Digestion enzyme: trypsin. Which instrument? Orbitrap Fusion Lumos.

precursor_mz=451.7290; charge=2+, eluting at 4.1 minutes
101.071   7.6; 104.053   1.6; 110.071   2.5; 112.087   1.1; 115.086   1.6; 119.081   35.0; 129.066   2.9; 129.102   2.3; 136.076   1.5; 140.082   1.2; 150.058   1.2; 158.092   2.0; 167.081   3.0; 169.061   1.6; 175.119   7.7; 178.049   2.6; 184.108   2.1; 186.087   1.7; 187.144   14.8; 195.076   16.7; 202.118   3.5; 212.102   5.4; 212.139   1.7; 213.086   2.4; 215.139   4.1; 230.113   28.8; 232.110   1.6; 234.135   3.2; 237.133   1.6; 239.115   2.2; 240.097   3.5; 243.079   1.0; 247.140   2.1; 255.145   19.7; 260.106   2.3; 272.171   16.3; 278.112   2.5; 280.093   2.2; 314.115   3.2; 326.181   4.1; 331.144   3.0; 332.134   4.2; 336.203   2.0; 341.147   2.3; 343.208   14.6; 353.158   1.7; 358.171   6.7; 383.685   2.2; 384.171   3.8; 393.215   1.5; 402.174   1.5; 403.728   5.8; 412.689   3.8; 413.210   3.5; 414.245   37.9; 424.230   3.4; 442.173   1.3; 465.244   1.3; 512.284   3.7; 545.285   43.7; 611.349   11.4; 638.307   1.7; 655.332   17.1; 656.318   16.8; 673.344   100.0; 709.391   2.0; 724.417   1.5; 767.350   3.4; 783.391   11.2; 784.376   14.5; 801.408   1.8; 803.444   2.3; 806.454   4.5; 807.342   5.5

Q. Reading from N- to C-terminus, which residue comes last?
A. Arginine, symbol R.

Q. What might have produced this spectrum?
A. TQQMAAPR (confident, 99%)

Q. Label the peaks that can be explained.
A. 101.071 -> imm. Q; 104.053 -> imm. M; 112.087 -> imm. R-NH3; 158.092 -> y1-NH3; 175.119 -> y1; 202.118 -> a2; 212.102 -> b2-H2O; 213.086 -> b2-NH3; 230.113 -> b2; 232.110 -> int(QM-CO); 255.145 -> y2-NH3; 260.106 -> int(QM); 272.171 -> y2; 326.181 -> y3-NH3; 331.144 -> int(QMA); 341.147 -> b3-NH3; 343.208 -> y3; 358.171 -> b3; 414.245 -> y4; 545.285 -> y5; 656.318 -> y6-NH3; 673.344 -> y6; 784.376 -> y7-NH3; 801.408 -> y7

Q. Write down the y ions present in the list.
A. y1, y2, y3, y4, y5, y6 and y7.